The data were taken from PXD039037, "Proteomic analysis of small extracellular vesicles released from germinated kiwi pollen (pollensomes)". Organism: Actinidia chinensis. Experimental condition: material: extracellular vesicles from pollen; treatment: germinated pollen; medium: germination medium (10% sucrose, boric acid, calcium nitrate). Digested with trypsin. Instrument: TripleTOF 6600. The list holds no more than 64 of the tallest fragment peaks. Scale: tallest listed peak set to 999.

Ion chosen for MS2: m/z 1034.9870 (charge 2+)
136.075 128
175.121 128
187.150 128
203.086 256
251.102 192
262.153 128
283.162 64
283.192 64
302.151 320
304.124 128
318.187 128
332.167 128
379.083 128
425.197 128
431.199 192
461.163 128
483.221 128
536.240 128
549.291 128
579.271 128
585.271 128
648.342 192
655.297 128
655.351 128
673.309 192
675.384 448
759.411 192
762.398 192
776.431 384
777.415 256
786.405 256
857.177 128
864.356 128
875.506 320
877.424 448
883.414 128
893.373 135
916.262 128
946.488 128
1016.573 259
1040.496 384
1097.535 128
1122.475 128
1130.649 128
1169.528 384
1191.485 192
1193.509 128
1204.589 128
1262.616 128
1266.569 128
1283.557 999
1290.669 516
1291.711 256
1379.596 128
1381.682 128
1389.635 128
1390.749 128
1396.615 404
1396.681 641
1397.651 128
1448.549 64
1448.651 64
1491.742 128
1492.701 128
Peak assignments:
y10 1283.557
y11 1396.681
y7 877.424
y8 1040.496
y9 1169.528
b3 302.151
b2 203.086
b7 786.405
b4 431.199
y5 648.342
b6 673.309
y6 762.398
immonium Y 136.075
y1 175.121
y4 549.291
y9 2+ 585.271
b8-NH3 883.414
y10-NH3 1266.569
y12-H2O 1491.742
y12-NH3 1492.701
What it could be:
- AMVEELLNEYDNVC[+57.0215]TLR (near certain, 99%)
Mods: carbamidomethylation on C14
Calculated monoisotopic mass: 2067.9605 Da
Precursor error: -0.5 ppm
Intensity explained: 43%
Measured neutral mass: 2067.959 Da